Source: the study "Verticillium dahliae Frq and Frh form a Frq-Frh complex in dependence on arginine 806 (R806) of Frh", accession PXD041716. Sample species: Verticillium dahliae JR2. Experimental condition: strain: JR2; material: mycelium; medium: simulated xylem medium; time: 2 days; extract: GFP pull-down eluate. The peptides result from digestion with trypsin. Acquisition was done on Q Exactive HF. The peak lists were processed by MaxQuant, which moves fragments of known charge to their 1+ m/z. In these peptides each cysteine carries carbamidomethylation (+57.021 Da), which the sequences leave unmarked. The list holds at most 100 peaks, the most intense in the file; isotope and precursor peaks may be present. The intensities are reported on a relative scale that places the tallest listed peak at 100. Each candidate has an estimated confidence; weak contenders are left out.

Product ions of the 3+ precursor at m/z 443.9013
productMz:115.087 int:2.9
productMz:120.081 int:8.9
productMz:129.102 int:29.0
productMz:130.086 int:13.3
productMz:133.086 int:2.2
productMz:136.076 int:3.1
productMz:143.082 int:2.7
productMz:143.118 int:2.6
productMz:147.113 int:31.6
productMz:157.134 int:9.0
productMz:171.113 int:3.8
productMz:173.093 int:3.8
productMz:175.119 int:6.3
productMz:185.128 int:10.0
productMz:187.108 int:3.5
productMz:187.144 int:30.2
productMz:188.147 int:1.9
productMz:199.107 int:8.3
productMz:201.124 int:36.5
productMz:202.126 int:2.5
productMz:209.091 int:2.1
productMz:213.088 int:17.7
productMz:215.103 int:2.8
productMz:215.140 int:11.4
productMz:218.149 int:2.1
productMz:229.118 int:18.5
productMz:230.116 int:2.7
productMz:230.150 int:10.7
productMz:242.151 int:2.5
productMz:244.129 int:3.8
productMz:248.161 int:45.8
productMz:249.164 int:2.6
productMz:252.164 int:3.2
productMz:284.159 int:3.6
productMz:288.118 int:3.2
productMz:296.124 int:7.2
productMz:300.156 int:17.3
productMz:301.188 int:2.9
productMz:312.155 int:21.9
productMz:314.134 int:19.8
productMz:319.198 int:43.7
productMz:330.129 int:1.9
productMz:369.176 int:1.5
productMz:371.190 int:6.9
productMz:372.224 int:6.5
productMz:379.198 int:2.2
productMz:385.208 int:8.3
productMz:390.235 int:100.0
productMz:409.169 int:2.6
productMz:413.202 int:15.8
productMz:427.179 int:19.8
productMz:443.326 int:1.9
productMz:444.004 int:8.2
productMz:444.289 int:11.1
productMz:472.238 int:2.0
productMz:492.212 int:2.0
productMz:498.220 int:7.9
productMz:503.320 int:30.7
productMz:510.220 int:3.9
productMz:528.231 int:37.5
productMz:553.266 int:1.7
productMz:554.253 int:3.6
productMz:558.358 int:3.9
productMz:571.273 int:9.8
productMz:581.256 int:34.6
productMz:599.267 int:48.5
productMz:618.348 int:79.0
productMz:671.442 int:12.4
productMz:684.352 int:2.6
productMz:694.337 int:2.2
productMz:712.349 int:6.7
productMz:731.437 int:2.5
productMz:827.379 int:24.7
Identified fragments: AA-CO internal = 115.087, y(1)-H2O = 129.102, y(1)-NH3 = 130.086, AA internal = 143.082, y(1) = 147.113, AL-CO internal = 157.134, a(2) = 171.113, AT internal = 173.093, AL internal = 185.128, y(4)-NH3++ = 187.108, b(2) = 199.107, LD-CO internal = 201.124, LD-CO internal 13C = 202.126, PD internal = 213.088, DV internal = 215.103, LD internal = 229.118, y(2)-H2O = 230.150, AAT internal = 244.129, y(2) = 248.161, y(2) 13C = 249.164, y(5)++ = 252.164, b(3)-H2O = 296.124, DAL internal = 300.156, y(3)-H2O = 301.188, PDV internal = 312.155, b(3) = 314.134, y(3) = 319.198, DVD internal = 330.129, DIAA internal = 371.190, y(4)-H2O = 372.224, a(4) = 385.208, y(4) = 390.235, b(4) = 413.202, PDVDA internal = 498.220, y(5) = 503.320, b(5)-H2O = 510.220, b(5) = 528.231, a(6) = 571.273, b(6)-H2O = 581.256, b(6) = 599.267, y(6) = 618.348, a(7) = 684.352, b(7)-H2O = 694.337, b(7) = 712.349, y(7) = 731.437, b(8) = 827.379
Candidate sequences:
1) TPDVDALDIAATK: 98%
Modifications: none
Formula: C57H96N14O22
Bonds covered: 11 of 12
Measured neutral mass: 1328.682 Da
Specificity: one end was not made by the enzyme